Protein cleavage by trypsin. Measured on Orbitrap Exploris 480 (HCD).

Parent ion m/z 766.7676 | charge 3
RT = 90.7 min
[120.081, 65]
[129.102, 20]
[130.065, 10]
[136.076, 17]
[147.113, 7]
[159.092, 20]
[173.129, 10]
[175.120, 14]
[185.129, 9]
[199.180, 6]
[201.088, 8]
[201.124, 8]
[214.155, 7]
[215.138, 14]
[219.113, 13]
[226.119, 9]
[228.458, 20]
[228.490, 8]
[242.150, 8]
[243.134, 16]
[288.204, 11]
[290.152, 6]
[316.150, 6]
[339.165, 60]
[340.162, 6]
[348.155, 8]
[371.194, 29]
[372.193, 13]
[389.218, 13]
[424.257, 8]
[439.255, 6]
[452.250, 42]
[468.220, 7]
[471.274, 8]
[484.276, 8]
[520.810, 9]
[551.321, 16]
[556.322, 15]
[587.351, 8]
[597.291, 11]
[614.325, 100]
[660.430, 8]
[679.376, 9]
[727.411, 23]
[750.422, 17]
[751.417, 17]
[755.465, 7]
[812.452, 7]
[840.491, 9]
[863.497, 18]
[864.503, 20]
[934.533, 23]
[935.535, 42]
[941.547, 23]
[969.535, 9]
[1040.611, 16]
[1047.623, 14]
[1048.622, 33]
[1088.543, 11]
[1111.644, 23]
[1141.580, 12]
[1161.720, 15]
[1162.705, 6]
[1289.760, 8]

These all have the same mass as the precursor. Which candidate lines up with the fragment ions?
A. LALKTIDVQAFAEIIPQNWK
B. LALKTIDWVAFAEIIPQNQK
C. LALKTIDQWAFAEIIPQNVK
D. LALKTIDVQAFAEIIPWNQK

Choice B (LALKTIDWVAFAEIIPQNQK).

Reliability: almost certain, 99%
Explained peaks: 120.081: imm(F), 129.102: y_1-H2O, 147.113: y_1, 159.092: imm(W), 185.129: b_2, 290.152: int. AFA, 340.162: int. PQN, 348.155: int. FAE, 372.193: y_3-NH3, 389.218: y_3, 468.220: int. PQNQ, 471.274: b_8^2, 520.810: b_9^2, 556.322: b_10^2, 597.291: y_5-NH3, 614.325: y_5, 679.376: y_12^2, 727.411: y_6, 755.465: b_7, 840.491: y_7, 941.547: b_8, 969.535: y_8, 1040.611: b_9, 1111.644: b_10